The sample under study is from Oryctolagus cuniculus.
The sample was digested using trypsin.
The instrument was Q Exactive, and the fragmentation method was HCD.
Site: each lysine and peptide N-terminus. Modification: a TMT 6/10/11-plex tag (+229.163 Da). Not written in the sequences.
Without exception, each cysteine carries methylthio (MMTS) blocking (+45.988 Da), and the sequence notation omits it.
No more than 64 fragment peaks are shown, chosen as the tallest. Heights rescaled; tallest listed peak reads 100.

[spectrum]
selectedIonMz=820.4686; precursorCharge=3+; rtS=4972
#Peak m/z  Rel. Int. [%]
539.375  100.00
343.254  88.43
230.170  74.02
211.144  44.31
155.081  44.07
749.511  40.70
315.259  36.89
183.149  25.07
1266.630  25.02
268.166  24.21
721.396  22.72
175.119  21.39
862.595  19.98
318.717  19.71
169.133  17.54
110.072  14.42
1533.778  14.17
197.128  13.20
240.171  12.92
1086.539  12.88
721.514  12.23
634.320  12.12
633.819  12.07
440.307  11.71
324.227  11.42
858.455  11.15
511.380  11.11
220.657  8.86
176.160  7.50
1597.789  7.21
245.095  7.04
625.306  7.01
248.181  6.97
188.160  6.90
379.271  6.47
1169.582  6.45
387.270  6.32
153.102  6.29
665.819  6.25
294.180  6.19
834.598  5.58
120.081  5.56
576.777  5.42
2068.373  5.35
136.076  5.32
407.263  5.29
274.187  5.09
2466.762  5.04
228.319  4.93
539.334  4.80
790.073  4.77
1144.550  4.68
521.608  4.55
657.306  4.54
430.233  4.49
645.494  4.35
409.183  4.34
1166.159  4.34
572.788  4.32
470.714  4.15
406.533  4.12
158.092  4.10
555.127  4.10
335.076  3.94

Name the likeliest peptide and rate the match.
IPVPILPGLPM(+15.99)NNHGNYIVR (0.99)

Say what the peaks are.
539.375 b3, 343.254 b1, 230.170 intact tag, 211.144 internal PI, 155.081 internal PG, 749.511 b5, 315.259 a1, 183.149 internal PI-CO, 1266.630 y11-CH4SO, 268.166 internal LPG, 721.396 y6, 175.119 y1, 862.595 b6, 169.133 internal PV-CO, 110.072 imm. H, 197.128 internal PV, 1086.539 y9, 721.514 a5, 634.320 y11-CH4SO²⁺ 13C, 633.819 y11-CH4SO²⁺, 440.307 b2, 324.227 internal PIL, 858.455 y7, 511.380 a3, 1597.789 y14, 245.095 internal PM(+15.99), 1169.582 y10-CH4SO, 387.270 y3, 665.819 y11²⁺, 294.180 internal PVP, 834.598 a6, 136.076 imm. Y, 407.263 internal PVPI, 274.187 y2, 657.306 y11-NH3²⁺, 158.092 y1-NH3